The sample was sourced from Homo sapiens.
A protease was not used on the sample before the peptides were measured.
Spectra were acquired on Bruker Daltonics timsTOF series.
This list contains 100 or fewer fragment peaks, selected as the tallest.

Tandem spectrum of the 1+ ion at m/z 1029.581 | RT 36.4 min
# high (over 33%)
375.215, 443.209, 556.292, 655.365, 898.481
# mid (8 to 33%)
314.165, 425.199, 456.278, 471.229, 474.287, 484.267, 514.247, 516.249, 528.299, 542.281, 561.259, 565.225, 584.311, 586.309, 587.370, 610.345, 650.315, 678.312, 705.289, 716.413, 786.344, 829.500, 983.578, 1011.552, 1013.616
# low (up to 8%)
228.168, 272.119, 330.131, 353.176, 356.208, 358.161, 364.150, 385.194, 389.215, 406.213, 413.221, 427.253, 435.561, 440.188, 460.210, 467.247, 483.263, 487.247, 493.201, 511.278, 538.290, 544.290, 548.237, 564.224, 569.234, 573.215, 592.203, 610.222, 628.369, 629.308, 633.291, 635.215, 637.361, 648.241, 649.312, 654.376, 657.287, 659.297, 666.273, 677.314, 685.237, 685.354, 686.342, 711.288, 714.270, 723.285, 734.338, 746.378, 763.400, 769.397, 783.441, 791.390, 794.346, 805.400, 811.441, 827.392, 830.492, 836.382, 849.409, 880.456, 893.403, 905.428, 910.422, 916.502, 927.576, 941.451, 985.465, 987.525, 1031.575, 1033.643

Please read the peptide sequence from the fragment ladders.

With a charge of 1+, the precursor at m/z 1029.581 amounts to 1028.574 Da as a neutral molecule.

From the C-terminus, the y series, with water plus one proton (19.018) as its origin:
y? 375.215: +356.197 = a gap (residues unknown)
y? 474.287: +99.072 = V
y? 587.370: +113.083 = L/I
y? 716.413: +129.043 = E
y? 829.500: +113.087 = L/I
From: last y ion; to: whole peptide (MH+); difference: 200.08 = possibly A + E, or C + P

b series, read from the N-terminus, beginning at a proton (1.007):
b? 314.165: +313.158 = a gap (residues unknown)
b? 443.209: +129.044 = E
b? 556.292: +113.083 = L/I
b? 655.365: +99.073 = V
b? 783.441: +128.076 = K
b? 898.481: +115.040 = D
Mass difference, last b ion to MH+ minus H2O: 113.09 = L/I

So far the sequence reads <200.08>LELVKDL, with masses in place of the unread parts. Leu and Ile weigh the same, so both are written L.

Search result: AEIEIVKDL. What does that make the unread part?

AE accounts for the 200.08 gap (calc. 200.080).
Total: 1028.575 Da calculated, 1028.574 Da from the precursor.

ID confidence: 99%
Fragment annotation: 228.168 -> internal VK, 314.165 -> b3, 356.208 -> internal IEI, 375.215 -> y3, 425.199 -> b4-H2O, 443.209 -> b4, 456.278 -> y4-H2O, 474.287 -> y4, 528.299 -> a5, 538.290 -> b5-H2O, 556.292 -> b5, 587.370 -> y5, 655.365 -> b6, 716.413 -> y6, 783.441 -> b7, 829.500 -> y7, 830.492 -> y7 M+1, 880.456 -> b8-H2O, 898.481 -> b8, 1011.552 -> parent-H2O